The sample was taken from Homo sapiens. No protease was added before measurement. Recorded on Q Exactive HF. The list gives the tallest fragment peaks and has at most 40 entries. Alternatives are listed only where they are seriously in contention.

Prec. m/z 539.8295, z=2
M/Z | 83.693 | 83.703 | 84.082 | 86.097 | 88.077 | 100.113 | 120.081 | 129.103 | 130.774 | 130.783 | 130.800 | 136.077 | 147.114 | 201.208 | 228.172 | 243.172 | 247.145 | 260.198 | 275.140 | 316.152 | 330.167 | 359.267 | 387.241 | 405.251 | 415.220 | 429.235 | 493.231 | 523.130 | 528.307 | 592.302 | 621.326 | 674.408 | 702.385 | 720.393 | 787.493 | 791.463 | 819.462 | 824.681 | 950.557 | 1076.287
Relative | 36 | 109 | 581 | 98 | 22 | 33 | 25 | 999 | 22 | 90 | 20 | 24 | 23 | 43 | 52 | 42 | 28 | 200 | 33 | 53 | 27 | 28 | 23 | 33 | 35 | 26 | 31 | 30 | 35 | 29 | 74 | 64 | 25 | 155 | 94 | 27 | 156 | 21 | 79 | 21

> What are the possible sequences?
KYITDVVKL
P(correct): 99%

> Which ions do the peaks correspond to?
m/z 84.082: imm K-NH3
m/z 86.097: imm L/I
m/z 136.077: imm Y
m/z 243.172: y(2)-NH3+
m/z 260.198: y(2)+
m/z 275.140: b(2)-NH3+
m/z 316.152: int. TDV
m/z 330.167: int. ITD
m/z 359.267: y(3)+
m/z 387.241: b(3)-H2O+
m/z 405.251: b(3)+
m/z 415.220: int. TDVV
m/z 429.235: int. ITDV
m/z 493.231: int. YITD
m/z 621.326: b(5)+
m/z 674.408: y(6)+
m/z 702.385: b(6)-H2O+
m/z 720.393: b(6)+
m/z 787.493: y(7)+
m/z 791.463: a(7)+
m/z 819.462: b(7)+
m/z 950.557: y(8)+

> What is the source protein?
Small subunit processome component 20 homolog (UTP20, O75691), residues 1425 to 1433.

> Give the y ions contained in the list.
y2, y3, y6, y7 and y8.

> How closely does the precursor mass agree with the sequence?
The deviation from the calculated m/z of 539.8290 is +1.0 ppm.

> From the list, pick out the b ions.
b3, b5, b6 and b7.